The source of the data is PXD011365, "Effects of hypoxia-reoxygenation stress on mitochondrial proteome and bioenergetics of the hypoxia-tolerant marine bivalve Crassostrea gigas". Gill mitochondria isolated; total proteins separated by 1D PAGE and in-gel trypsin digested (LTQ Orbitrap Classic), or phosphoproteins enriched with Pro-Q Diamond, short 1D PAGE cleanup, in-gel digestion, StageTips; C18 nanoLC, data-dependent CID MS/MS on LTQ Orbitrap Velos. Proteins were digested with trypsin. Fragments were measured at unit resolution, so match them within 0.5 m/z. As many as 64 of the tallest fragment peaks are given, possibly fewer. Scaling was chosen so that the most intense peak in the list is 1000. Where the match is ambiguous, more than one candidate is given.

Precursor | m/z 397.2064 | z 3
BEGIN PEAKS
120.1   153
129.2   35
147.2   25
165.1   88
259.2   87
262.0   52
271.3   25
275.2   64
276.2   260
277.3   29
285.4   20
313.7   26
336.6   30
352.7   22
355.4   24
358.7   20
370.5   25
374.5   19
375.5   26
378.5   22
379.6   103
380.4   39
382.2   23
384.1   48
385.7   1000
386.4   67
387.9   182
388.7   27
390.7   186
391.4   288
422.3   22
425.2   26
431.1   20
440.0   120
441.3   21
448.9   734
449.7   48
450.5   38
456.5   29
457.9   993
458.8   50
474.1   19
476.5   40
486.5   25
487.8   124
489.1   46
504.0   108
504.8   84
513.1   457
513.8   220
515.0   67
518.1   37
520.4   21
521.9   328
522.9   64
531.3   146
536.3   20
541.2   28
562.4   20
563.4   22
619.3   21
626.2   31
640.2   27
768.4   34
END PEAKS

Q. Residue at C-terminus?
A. It is lysine (K).

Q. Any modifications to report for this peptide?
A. No modifications to list.

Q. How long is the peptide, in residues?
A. 9 residues in total.

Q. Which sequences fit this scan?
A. FQELMHEKK (strong, 95%)

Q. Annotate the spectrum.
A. 120.1 -> imm. F | 147.2 -> y(1) | 259.2 -> b(2)-NH3 | 271.3 -> y(4)^2 | 275.2 -> y(2) | 276.2 -> b(2) | 391.4 -> prec-H2O^3 | 457.9 -> y(7)^2 | 513.1 -> y(8)-H2O^2 or b(8)-H2O^2 | 518.1 -> b(4) | 521.9 -> y(8)^2 | 541.2 -> y(4)

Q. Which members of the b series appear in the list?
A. b2 and b4.

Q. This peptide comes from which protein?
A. NIPSNAP domain-containing protein (A0A8W8KDJ5), residues 108 to 116; the same sequence is also encoded elsewhere (other genes: 2).